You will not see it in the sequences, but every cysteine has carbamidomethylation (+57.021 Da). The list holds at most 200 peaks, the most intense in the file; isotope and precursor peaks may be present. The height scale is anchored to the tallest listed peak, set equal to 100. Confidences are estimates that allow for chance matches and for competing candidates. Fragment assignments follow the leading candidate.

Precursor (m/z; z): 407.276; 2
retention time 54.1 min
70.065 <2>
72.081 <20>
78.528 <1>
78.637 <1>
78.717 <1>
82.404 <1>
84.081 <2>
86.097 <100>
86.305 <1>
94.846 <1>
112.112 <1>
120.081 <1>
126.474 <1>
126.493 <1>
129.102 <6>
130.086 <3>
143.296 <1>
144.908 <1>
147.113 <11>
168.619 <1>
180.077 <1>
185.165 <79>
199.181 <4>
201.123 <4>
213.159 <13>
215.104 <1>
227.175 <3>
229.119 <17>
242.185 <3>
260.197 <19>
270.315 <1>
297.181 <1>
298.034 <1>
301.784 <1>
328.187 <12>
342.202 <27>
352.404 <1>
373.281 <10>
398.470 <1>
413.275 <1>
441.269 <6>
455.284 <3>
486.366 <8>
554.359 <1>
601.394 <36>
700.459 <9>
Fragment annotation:
mz,ion
147.113,y1+
260.197,y2+
373.281,y3+
486.366,y4+
601.394,y5+
700.459,y6+
213.159,b2+
328.187,b3+
441.269,b4+
554.359,b5+
129.102,y1-H2O+
130.086,y1-NH3+
242.185,y2-H2O+
185.165,a2+
413.275,a4+
199.181,int(IL-CO)
201.123,int(DI-CO)
215.104,int(VD)
227.175,int(IL)
229.119,int(DI)
342.202,int(DIL)
455.284,int(DILL)
72.081,imm V
84.081,imm K-NH3
86.097,imm L/I
Match: LVDILLK
Confidence: near certain
Modifications: none | Chemical formula: C39H72N8O10 | Theoretical neutral mass: 812.5371 Da | Bond coverage: 6 of 6 | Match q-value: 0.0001 | Neutral mass: 812.537 Da

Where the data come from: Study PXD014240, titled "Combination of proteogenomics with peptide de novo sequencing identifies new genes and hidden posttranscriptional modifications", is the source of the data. The specimen is from Sordaria macrospora. Proteolytic enzyme: trypsin.